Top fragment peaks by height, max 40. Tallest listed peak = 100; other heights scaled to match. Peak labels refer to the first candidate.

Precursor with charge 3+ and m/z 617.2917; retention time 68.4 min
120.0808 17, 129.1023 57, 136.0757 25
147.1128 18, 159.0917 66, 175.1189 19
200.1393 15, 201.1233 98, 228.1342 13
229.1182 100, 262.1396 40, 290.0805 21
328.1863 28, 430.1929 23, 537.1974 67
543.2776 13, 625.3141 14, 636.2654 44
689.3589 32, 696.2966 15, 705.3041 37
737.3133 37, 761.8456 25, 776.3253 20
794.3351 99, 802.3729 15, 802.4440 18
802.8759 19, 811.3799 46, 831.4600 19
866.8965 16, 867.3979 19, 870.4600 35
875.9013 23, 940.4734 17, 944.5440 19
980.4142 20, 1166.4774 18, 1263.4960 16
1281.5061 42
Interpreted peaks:
* 129.1023 = y1-H2O
* 147.1128 = y1
* 159.0917 = immonium W
* 201.1233 = a2
* 229.1182 = b2
* 262.1396 = y2
* 328.1863 = b3
* 430.1929 = internal KN[+0.9840]GE
* 537.1974 = y4
* 636.2654 = y5
* 696.2966 = y12-H2O^2+
* 705.3041 = y12^2+
* 737.3133 = y6
* 761.8456 = y13^2+
* 776.3253 = y7-H2O
* 794.3351 = y7
* 802.3729 = y14-H2O^2+
* 802.8759 = y14-H2O^2+ isotope
* 811.3799 = y14^2+
* 866.8965 = y15-H2O^2+
* 867.3979 = y15-H2O^2+ isotope
* 870.4600 = b8
* 875.9013 = y15^2+
* 980.4142 = y8
* 1166.4774 = y10
* 1263.4960 = y11-H2O
* 1281.5061 = y11
Likeliest peptide: VEVLKN[+0.9840]GEWGTVC[+57.0215]DDK
Conf.: 0.99
PTMs: deamidation on N6 and carbamidomethylation on C13
Precursor error: -1.7 ppm
Bond coverage: 13 of 15
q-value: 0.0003
Source protein: Lysyl oxidase homolog 2 (LOXL2, Q9Y4K0)
Order taken from the database: G7-E8, C13-D14

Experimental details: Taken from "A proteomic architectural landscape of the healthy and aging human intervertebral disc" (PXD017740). The specimen is from Homo sapiens. The enzyme used for digestion was trypsin. Fragmentation: HCD; instrument: Orbitrap Fusion Lumos.